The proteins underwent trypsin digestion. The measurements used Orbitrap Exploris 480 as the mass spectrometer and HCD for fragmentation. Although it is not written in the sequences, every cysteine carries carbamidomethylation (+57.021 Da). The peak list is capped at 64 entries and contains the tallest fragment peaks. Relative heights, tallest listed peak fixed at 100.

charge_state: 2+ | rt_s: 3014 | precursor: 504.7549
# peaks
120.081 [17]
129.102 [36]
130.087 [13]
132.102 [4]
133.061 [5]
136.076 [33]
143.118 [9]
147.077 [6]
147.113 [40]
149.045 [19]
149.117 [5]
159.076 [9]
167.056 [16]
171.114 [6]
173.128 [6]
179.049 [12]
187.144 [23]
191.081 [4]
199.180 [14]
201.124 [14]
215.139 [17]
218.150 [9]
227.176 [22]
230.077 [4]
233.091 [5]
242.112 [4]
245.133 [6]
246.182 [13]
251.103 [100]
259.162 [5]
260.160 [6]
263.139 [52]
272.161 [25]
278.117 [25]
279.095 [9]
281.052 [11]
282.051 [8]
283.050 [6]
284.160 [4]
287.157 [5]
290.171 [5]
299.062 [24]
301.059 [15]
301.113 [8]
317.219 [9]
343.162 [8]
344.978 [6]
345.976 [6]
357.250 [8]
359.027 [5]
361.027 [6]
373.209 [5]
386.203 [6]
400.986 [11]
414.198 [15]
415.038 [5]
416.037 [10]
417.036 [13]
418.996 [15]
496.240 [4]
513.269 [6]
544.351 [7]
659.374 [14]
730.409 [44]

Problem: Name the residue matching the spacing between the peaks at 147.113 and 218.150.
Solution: A gap of 71.037 fits alanine (A), residue mass 71.037.

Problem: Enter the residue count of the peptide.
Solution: Residue count: 9.

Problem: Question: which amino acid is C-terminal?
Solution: Lysine, written K.

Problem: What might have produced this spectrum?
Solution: DYADNLVAK
How sure: very high, 99%

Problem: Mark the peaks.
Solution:
a2 251.103
y7 730.409
y1 147.113
y1-H2O 129.102
Y immonium 136.076
int. ADNL 414.198
y6 659.374
y2-NH3 201.124
y1-NH3 130.087
y2 218.150
b2 279.095
y3 317.219
int. ADN 301.113
int. DNL 343.162
y5 544.351
parent-NH3++ 496.240

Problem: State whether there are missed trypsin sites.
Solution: No, none.

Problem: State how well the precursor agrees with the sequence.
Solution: The calculated m/z comes out at 504.7535, for an error of +2.8 ppm.

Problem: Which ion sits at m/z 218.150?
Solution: m/z 218.150 represents y2, namely the last 2 residues (AK), charge 1+.